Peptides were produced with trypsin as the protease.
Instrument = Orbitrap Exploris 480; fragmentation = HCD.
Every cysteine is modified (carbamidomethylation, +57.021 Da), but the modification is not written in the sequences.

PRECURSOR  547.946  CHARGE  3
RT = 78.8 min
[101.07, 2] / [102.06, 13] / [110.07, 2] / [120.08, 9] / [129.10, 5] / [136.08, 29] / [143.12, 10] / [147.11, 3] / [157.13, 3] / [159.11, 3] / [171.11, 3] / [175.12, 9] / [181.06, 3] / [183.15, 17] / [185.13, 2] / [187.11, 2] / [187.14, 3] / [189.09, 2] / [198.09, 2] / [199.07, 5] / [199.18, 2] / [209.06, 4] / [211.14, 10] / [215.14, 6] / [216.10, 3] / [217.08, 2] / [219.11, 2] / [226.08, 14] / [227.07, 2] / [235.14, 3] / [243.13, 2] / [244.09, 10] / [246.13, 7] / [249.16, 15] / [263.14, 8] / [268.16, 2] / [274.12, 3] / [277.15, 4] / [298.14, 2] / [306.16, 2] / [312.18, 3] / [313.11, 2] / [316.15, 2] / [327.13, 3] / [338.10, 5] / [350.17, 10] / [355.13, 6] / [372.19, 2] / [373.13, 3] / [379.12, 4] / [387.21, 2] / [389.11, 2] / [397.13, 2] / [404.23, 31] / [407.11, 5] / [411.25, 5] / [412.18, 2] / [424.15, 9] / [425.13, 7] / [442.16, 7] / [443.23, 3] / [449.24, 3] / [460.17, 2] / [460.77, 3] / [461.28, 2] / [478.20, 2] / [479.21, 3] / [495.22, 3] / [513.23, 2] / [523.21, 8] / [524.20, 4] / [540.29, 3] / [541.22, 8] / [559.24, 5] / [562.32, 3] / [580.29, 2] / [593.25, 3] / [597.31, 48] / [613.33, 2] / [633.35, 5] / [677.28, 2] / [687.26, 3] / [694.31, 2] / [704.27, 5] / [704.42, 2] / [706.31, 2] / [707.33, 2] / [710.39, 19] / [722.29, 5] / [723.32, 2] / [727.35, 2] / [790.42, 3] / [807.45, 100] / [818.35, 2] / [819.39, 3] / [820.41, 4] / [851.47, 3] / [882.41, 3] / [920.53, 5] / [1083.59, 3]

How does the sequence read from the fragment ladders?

The precursor's neutral mass is 1640.816 Da, given m/z 547.946 and charge 3+.

y ladder (C-terminus first), start = water + proton (19.018):
y1 175.12: +156.10 = R
y2 312.18: +137.06 = H
y3 411.25: +99.07 = V
y4 540.29: +129.04 = E
y5 597.31: +57.02 = G
y6 710.39: +113.08 = L/I
y7 807.45: +97.06 = P
y8 920.53: +113.08 = L/I
y9 1083.59: +163.06 = Y
The last y ion falls 558.23 short of MH+, which corresponds to unidentified residues

b ladder from the N-terminus, baseline proton = 1.007:
b2 244.09: +243.08 = a gap (could be D + Q, or E + N, or G + W, in either order)
b3 373.13: +129.04 = E
b4 460.17: +87.04 = S
b5 559.24: +99.07 = V
b6 722.29: +163.05 = Y

From these steps alone: [gap 243.08]ESVYLPLGEVHR. L is written for L/I.

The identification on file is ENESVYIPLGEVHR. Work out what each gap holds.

- EN: calculated 243.086, observed 243.08
The peptide's calculated mass is 1640.816 Da.

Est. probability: 0.99
Peak identities:
mz,ion
807.45,y7
597.31,y5
404.23,y7++
136.08,imm(Y)
710.39,y6
183.15,int IP-CO
249.16,int YI-CO
226.08,b2-H2O
102.06,a1
211.14,int IP
350.17,int SVY
143.12,int LG-CO
244.09,b2
175.12,y1
263.14,int VY
541.22,b5-H2O
442.16,b4-H2O
355.13,b3-H2O
722.29,b6
199.07,int ES-H2O
411.25,y3
920.53,y8
559.24,b5
277.15,int YI
479.21,int ESVY
1083.59,y9
216.10,a2
373.13,b3
171.11,int LG
235.14,int VY-CO
460.77,y8++
159.11,int SV-CO
312.18,y2
540.29,y4
790.42,y7-NH3
110.07,imm(H)
187.11,int SV
298.14,int ESV-H2O
268.16,int PLG
818.35,b7-NH3
316.15,int ESV
217.08,int ES
460.17,b4
580.29,y5-NH3
189.09,int ES-CO
227.07,b2-NH3